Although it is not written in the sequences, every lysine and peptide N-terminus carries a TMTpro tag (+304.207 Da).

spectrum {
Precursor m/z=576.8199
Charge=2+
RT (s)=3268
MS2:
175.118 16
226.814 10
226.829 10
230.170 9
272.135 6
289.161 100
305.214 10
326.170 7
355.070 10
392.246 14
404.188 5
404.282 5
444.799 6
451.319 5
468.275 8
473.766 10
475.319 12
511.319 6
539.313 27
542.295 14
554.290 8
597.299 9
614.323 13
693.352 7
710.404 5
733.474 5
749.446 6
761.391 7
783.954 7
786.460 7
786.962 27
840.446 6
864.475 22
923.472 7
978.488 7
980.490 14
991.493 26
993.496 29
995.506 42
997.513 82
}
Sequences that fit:
  SFPLDGGR (98%)
Chemical formula: C45[13C]7H82N12[15N]2O15; Calculated monoisotopic mass: 1151.6260 Da; Bonds covered: 5 of 7; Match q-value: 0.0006; Measured neutral mass: 1151.625 Da
Annotated peaks:
175.12 → y1
272.14 → y3-NH3
289.16 → y3
305.21 → cleaved tag
326.17 → int. PLD
392.25 → b1
404.19 → y4
511.32 → a2
539.31 → b2
597.30 → y6-NH3
614.32 → y6
749.45 → b4
761.39 → y7
864.48 → b5

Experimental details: The peptides come from proteins digested with trypsin. MS instrument: Orbitrap Fusion Lumos.